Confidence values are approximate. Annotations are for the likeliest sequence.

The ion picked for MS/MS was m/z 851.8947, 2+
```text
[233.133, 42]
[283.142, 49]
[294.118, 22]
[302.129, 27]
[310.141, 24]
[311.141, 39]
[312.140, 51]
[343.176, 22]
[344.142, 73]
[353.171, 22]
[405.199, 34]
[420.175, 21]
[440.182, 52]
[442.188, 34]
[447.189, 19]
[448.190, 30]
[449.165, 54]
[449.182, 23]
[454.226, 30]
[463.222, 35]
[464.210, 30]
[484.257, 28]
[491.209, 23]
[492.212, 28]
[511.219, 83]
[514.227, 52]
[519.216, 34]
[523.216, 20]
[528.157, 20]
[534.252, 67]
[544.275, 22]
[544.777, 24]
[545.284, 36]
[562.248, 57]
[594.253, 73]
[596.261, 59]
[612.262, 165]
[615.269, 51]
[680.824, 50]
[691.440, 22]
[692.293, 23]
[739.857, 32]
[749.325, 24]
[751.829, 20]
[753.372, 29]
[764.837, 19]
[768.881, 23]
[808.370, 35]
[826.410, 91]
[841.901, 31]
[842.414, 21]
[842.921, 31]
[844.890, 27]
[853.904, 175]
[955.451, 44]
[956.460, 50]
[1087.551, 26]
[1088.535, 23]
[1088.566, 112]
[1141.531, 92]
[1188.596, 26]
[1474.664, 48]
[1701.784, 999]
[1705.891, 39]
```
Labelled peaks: [(344.142, "b3"), (405.199, "y7-NH3²⁺"), (484.257, "y4"), (491.209, "b4"), (534.252, "a5"), (562.248, "b5"), (764.837, "b13²⁺"), (826.410, "y7"), (955.451, "y8"), (956.460, "y8 13C"), (1141.531, "y9"), (1474.664, "y12")]
Sequences that fit:
- LDDFAWENDLTAHR: 0.90
Modifications: none | Chemical formula: C75H107N21O25 | Theoretical neutral mass: 1701.7747 Da | Mass error: +0.1 ppm | Share of listed intensity explained: 17% | Bond coverage: 8 of 13 | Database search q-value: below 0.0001 | Source protein: Glycosyl hydrolase family 88 (Amuc_0863, B2UQG1) | Neutral mass: 1701.775 Da | Residues whose order the peaks leave open: L1-D2, N8-L10, T11-H13

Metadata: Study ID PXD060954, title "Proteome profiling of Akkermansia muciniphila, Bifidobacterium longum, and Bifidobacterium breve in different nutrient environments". The sample was prepared from Akkermansia muciniphila ATCC BAA-835. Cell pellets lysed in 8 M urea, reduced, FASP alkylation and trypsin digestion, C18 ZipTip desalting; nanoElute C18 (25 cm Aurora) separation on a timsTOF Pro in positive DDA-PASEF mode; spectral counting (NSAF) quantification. Sample conditions: strain: ATCC BAA-835; treatment: monoculture; medium: BHI base medium; material: cell pellet; time: 24 h. Peptides were produced with trypsin as the protease. Acquisition instrument: timsTOF Pro.